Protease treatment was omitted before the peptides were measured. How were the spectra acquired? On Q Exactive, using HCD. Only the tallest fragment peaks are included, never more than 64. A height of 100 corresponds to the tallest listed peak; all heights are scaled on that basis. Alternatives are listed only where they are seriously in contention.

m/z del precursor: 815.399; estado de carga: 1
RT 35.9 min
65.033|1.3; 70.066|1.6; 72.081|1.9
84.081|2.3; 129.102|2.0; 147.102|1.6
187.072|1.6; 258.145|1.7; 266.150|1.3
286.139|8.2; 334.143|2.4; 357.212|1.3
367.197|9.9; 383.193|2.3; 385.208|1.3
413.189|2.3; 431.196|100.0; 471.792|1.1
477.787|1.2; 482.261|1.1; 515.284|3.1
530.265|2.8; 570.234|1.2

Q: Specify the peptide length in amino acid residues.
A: 8 amino acid residues.

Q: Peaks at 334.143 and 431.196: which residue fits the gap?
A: The spacing of 97.053 matches proline (P), whose residue mass is 97.053.

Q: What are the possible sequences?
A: {"GEVVPPAM[+15.9949]": "99%"}

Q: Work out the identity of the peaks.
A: 70.066 immonium P | 72.081 immonium V | 187.072 b2 | 258.145 a3 | 266.150 int. PPA | 286.139 b3 | 334.143 y3 | 357.212 a4 | 367.197 b4-H2O | 385.208 b4 | 413.189 y4-H2O | 431.196 y4 | 482.261 b5 | 530.265 y5